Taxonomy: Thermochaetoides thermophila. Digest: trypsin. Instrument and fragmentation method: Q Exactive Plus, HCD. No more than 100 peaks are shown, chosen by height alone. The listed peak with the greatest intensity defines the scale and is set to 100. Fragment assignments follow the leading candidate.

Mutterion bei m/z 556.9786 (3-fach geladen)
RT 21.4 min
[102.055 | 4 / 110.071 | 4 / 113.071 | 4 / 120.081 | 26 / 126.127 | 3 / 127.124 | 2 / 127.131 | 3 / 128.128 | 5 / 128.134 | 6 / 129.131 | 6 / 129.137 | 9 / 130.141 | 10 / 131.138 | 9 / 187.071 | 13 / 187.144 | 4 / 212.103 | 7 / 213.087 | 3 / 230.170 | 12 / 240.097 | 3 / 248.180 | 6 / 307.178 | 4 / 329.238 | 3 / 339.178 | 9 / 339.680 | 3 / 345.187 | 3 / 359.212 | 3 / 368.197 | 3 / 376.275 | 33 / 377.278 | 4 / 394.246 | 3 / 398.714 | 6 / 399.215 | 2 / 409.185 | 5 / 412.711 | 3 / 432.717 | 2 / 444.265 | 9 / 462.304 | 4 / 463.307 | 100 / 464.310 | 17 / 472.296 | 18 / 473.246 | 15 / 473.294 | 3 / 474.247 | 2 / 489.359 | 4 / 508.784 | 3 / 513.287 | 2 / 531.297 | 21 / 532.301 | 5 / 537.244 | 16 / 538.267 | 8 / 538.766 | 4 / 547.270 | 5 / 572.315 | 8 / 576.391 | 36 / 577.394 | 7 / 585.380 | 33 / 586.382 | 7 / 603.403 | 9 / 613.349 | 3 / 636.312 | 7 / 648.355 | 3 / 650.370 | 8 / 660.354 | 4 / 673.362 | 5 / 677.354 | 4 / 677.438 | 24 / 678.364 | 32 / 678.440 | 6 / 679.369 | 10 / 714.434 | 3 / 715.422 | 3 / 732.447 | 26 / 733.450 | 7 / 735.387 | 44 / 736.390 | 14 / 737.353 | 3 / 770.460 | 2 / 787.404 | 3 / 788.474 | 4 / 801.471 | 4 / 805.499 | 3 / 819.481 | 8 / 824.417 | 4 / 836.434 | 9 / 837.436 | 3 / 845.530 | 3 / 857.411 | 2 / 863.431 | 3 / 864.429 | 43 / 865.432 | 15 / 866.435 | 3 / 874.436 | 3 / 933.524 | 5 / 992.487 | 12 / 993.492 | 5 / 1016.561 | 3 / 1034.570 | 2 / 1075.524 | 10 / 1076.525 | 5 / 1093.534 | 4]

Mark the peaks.
* 376.275 = y1
* 463.307 = y2
* 576.391 = y3
* 677.438 = y4
* 805.499 = y5
* 329.238 = b1
* 444.265 = b2
* 531.297 = b3
* 678.364 = b4
* 735.387 = b5
* 864.429 = b6
* 992.487 = b7
* 1093.534 = b8
* 788.474 = y5-NH3
* 394.246 = y5-H2O^2
* 513.287 = b3-H2O
* 660.354 = b4-H2O
* 1075.524 = b8-H2O
* 650.370 = a4
* 836.434 = a6
* 187.071 = int GE
* 102.055 = imm E
* 120.081 = imm F
* 230.170 = intact tag
* 126.127 = tag reporter
* 127.124 = tag reporter
* 127.131 = tag reporter
* 128.128 = tag reporter
* 128.134 = tag reporter
* 129.131 = tag reporter
* 129.137 = tag reporter
* 130.141 = tag reporter
* 131.138 = tag reporter
* 377.278 = y1+i
* 464.310 = y2+i
* 532.301 = b3+i
* 577.394 = y3+i
* 678.440 = y4+i
* 679.369 = b4+i
* 736.390 = b5+i
* 837.436 = a6+i
* 865.432 = b6+i
* 866.435 = b6+2i
* 993.492 = b7+i
* 1076.525 = b8-H2O+i

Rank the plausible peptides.
[TMT6plex]-VDSFGEQTLSK[TMT6plex] (almost certain)
Probably mixed in: [TMT6plex]-EIIFSNTVQSM[Oxidation]R (3+, m/z 557.29): y3 409.185, b2 472.296, y4 537.244, b3 585.380, y5 636.312, b4 732.447, b5 819.481, b6 933.524, b7 1034.570